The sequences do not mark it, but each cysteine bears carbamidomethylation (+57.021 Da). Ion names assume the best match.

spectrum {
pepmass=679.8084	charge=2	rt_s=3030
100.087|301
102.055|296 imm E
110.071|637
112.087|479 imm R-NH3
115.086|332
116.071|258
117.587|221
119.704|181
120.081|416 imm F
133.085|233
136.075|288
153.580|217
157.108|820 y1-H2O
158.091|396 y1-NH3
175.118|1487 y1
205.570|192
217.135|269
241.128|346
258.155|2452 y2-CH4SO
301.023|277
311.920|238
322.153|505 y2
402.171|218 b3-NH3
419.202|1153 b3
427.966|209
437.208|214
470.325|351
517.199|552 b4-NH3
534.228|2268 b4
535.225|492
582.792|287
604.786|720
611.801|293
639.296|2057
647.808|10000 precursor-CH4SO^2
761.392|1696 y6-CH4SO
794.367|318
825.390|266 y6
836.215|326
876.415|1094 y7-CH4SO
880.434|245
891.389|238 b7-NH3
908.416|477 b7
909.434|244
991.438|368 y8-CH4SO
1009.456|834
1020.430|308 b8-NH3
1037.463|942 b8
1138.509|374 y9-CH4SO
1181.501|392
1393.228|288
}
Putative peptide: RFDDFLNEM(ox)R
Conf.: 0.99
Modified residues: oxidation on M9 | Elemental formula: C58H87N17O19S | Calculated mass: 1357.6085 Da | Mass error: -4.6 ppm | Intensity explained: 70% | Cleavages seen: 5 of 9 | Source protein: Putative dCTP deaminase (NITMOv2_3786, A0A0K2GHR9) | Location: 199-208 | Observed mass: 1357.602 Da

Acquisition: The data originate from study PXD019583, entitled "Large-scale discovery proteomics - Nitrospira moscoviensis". Sample organism: Nitrospira moscoviensis. Sample details: run type: fraction series; strain: M-1; genome: NZ_CP011801.1; material: cells; medium: NOB mineral salts medium with nitrite; setting: membrane bioreactor, steady state; extract: soluble protein fraction, high pH reversed-phase fractionated; fraction: high pH fraction 5. Digestion protease: trypsin. Source instrument: Q Exactive.